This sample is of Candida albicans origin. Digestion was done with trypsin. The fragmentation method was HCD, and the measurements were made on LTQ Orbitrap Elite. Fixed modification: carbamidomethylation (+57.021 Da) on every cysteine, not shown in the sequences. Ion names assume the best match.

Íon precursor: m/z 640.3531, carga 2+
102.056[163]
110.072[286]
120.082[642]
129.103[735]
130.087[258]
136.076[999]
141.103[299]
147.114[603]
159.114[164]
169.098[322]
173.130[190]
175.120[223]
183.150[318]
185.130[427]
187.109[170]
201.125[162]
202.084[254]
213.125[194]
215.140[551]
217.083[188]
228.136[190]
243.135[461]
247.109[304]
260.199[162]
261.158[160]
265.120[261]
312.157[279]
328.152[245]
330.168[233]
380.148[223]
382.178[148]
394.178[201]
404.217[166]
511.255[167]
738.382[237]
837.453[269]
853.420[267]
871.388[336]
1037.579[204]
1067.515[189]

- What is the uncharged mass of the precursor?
  Evaluating 2 × (m/z − 1.00728) gives 1278.692 Da.

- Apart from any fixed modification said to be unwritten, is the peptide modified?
  The answer is no.

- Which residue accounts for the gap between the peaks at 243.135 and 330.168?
  The gap amounts to 87.033; the matching residue is serine (S) at residue mass 87.032.

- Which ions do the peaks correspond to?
  y1 147.114
y2 261.158
y4 511.255
y6 738.382
y7 837.453
y9 1037.579
b2 243.135
b3 330.168
y1-H2O 129.103
y1-NH3 130.087
b3-H2O 312.157
a2 215.140
Imm-E 102.056
Imm-Y 136.076

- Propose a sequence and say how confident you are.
  LESIVVQSYNK
Confidence: 0.99

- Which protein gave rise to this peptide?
  Large ribosomal subunit protein uL5m (CAALFM_C207680WA, A0A1D8PHY2), residues 134 to 144.